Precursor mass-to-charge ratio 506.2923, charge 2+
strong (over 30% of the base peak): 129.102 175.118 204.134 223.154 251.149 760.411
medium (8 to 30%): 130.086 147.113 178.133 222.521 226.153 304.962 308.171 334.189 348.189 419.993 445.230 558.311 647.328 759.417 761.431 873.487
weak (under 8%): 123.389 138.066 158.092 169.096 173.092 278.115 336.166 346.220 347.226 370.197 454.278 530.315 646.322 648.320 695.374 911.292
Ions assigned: 129.102 -> y1-H2O | 130.086 -> y1-NH3 | 147.113 -> y1 | 204.134 -> y2 | 223.154 -> a2 | 251.149 -> b2 | 308.171 -> internal HAV | 348.189 -> b6^2+ | 370.197 -> b3-H2O | 445.230 -> internal HAVH | 454.278 -> y4 | 530.315 -> a5 | 558.311 -> b5 | 695.374 -> b6 | 761.431 -> y7
Candidates:
1. HLHAVHIGK (prob. 99%)
Modified residues: none
Molecular formula: C46H74N16O10
Monoisotopic mass: 1010.5774 Da
Precursor error: -7.2 ppm
Intensity explained: 58%
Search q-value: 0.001
Protein's organism: Mus musculus
Observed mass: 1010.570 Da
Order not shown by the fragments: H1-L2, H3-V5

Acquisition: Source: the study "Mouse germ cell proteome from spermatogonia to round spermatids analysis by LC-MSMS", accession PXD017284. Taxon: Mus musculus. The sample: material: male germ cells; fraction: fraction 4. Digestion of the proteins employed trypsin. Spectra from Q Exactive HF, fragmentation method HCD.